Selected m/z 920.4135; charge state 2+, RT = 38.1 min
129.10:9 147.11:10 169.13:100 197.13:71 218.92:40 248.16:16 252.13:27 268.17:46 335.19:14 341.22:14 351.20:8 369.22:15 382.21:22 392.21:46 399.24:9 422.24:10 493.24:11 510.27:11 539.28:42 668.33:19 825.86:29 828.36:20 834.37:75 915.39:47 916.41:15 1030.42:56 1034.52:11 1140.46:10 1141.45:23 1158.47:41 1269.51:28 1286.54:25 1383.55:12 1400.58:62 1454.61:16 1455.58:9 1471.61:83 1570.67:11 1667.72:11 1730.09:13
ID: ATPVANQQDSC[+57.0215]EFGSTK - 99%
Molecular formula: C75H118N22O30S
Mass error: +1.1 ppm
Explained intensity: 88%
Cleavages seen: 15 of 16
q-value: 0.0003
Protein: Phosphate carrier protein, mitochondrial (Mpcp2, Q9XZE4)
Position in protein: 44-60
Organism: Drosophila melanogaster
Observed mass: 1838.812 Da
Order taken from the database: A1-T2
Peak identities:
- y1-H2O+, 129.10
- y1+, 147.11
- int. PV-CO, 169.13
- int. PV, 197.13
- y2+, 248.16
- b3-H2O+, 252.13
- int. PVA, 268.17
- y3+, 335.19
- a4+, 341.22
- b4-H2O+, 351.20
- b4+, 369.22
- int. PVAN, 382.21
- y4+, 392.21
- b5-H2O+, 422.24
- int. PVANQ, 510.27
- y5+, 539.28
- y6+, 668.33
- y15-NH3++, 825.86
- y7+, 828.36
- y15++, 834.37
- y8+, 915.39
- y9+, 1030.42
- y10-H2O+, 1140.46
- y10-NH3+, 1141.45
- y10+, 1158.47
- y11-NH3+, 1269.51
- y11+, 1286.54
- y12-NH3+, 1383.55
- y12+, 1400.58
- y13+, 1471.61
- y14+, 1570.67

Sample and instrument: Species sampled: Drosophila melanogaster. Conditions of this sample: material: flight muscle. Proteins were proteolysed with trypsin. The spectra come from Q Exactive HF, and fragmentation was by HCD.